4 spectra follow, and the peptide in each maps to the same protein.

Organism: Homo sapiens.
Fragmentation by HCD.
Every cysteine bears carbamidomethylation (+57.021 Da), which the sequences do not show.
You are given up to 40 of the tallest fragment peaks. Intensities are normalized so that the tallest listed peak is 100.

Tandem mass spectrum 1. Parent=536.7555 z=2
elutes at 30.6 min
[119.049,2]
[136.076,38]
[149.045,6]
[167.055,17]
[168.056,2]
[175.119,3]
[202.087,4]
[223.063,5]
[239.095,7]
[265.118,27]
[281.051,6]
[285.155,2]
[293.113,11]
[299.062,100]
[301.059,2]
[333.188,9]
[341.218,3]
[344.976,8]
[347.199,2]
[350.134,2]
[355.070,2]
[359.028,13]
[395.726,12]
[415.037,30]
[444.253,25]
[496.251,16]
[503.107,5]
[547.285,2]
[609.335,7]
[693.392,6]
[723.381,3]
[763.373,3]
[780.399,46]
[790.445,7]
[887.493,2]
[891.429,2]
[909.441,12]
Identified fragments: 175.119 y1 +R, 333.188 y3 +GT, 496.251 y4 +Y, 609.335 y5 +L, 723.381 y6 +N, 780.399 y7 +G, 909.441 y8 +E, 293.113 b2 +YE, 350.134 b3 +G, 763.373 y7-17, 891.429 y8-18, 265.118 a2, 285.155 internal GNL, 136.076 imm(Y)
Putative IDs:
1) YEGNLYGTR: confident

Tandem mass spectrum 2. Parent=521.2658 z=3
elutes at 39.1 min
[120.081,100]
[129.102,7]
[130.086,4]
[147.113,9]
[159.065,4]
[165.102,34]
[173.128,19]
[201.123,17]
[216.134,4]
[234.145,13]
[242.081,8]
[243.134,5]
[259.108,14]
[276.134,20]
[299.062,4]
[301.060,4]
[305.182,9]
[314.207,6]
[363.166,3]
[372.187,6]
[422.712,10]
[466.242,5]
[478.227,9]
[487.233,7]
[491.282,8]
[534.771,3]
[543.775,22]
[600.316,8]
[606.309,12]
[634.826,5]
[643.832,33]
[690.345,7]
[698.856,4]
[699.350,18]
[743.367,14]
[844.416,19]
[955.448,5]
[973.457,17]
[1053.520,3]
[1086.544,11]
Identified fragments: 147.113 y1 +K, 234.145 y2 +S, 305.182 y3 +A, 491.282 y5 +SV, 606.309 y6 +D, 743.367 y7 +H, 372.187 y7^2, 844.416 y8 +T, 422.712 y8^2, 973.457 y9 +E, 487.233 y9^2, 1086.544 y10 +L, 543.775 y10^2, 600.316 y11^2 +L, 643.832 y12^2 +S, 276.134 b2 +FQ, 363.166 b3 +S, 129.102 y1-18, 130.086 y1-17, 216.134 y2-18, 955.448 y9-18, 478.227 y9-18^2, 534.771 y10-18^2, 634.826 y12-18^2, 698.856 y13-18^2, 259.108 b2-17, 173.128 internal SL-28, 201.123 internal SL, 243.134 internal LE, 314.207 internal SLL, 120.081 imm(F)
Putative IDs:
1) FQSLLETHDSVASK: confident

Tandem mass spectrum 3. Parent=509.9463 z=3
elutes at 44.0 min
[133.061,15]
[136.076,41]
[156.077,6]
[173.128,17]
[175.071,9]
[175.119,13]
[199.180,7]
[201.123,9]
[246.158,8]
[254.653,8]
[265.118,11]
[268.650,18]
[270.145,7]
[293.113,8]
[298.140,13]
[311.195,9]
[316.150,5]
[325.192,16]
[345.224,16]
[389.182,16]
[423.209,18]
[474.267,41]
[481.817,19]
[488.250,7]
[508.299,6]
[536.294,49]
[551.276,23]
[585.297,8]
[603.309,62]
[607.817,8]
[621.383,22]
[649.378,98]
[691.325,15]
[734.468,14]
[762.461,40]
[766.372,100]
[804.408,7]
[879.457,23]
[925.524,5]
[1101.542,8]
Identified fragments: 175.119 y1 +R, 246.158 y2 +A, 345.224 y3 +V, 474.267 y4 +E, 603.309 y5 +E, 766.372 y6 +Y, 879.457 y7 +I, 423.209 b3 +RHE, 536.294 b4 +L, 268.650 b4^2, 649.378 b5 +L, 325.192 b5^2, 762.461 b6 +I, 925.524 b7 +Y, 585.297 y5-18, 508.299 a4, 621.383 a5, 734.468 a6, 265.118 internal YE-28, 293.113 internal YE, 136.076 imm(Y)
Putative IDs:
1) RHELLIYEEVAR: confident

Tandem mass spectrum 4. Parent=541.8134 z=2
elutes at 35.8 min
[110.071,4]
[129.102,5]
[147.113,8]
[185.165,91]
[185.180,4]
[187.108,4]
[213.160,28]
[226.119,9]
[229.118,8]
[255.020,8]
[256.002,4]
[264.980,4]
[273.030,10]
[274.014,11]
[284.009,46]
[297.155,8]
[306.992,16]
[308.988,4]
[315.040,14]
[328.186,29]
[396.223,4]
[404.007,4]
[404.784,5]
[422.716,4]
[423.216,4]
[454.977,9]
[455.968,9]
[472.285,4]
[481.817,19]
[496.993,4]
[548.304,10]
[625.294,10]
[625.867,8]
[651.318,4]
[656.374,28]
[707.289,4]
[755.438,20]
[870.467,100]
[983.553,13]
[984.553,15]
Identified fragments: 147.113 y1 +K, 656.374 y6, 755.438 y7 +V, 870.467 y8 +D, 983.553 y9 +L, 213.160 b2 +VL, 328.186 b3 +D, 129.102 y1-18, 185.165 a2, 226.119 internal PQ, 229.118 internal LD, 297.155 internal PQA, 396.223 internal PQAV, 984.553 y9 M+1
Putative IDs:
1) VLDVNPQAVK: confident

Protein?
MAGUK p55 subfamily member 2 (MPP2, Q14168).

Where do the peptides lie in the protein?
FQSLLETHDSVASK (124-137), RHELLIYEEVAR (357-368), YEGNLYGTR (446-454), VLDVNPQAVK (469-478).

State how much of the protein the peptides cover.
8% (45 of 576 residues).